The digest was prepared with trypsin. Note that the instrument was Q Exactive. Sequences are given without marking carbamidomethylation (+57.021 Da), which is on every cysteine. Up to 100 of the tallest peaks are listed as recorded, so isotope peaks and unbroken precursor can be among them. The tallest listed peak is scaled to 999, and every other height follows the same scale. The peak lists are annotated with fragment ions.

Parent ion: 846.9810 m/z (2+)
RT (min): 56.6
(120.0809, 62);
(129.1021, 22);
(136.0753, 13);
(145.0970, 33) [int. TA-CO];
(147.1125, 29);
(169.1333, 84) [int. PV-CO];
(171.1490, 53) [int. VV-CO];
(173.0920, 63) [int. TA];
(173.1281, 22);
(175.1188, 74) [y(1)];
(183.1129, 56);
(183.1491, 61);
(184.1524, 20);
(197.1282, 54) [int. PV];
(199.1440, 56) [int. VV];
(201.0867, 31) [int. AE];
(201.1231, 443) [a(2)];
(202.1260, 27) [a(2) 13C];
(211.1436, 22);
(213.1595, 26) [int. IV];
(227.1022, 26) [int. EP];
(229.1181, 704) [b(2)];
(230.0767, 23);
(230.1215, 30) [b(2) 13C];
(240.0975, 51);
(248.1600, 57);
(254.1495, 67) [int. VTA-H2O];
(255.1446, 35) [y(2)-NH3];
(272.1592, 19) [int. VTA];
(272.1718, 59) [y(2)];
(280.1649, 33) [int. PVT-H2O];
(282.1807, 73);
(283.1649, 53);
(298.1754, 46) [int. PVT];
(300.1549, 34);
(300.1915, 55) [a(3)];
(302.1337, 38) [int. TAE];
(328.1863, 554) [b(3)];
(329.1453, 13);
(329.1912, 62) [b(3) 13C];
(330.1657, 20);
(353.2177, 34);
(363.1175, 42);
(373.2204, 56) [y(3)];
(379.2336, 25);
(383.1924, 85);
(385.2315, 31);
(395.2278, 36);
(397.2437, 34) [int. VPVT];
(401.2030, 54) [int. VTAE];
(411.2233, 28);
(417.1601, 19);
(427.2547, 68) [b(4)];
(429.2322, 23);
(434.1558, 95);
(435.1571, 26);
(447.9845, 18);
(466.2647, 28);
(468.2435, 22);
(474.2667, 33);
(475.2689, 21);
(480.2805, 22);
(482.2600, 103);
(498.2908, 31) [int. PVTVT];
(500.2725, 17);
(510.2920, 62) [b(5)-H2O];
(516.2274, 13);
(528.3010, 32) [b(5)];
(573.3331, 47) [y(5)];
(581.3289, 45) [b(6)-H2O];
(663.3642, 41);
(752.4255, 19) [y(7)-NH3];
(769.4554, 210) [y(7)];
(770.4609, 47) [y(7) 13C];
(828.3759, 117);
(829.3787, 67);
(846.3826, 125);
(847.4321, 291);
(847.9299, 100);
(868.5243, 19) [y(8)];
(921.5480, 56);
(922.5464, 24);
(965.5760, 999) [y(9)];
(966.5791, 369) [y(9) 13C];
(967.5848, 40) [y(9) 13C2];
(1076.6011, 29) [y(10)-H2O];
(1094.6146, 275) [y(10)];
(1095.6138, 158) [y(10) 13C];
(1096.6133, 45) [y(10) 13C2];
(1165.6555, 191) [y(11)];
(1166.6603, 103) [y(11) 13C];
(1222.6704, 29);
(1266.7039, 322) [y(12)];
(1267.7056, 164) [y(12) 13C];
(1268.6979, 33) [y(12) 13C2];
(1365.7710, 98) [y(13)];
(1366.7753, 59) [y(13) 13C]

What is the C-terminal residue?
Arginine, i.e. R.

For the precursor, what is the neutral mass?
M = (m/z − 1.00728) × 2 = 1691.947 Da.

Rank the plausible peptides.
DIVVTAEPVPVTVTPR (very strong, 99%)

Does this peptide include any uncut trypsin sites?
No, none.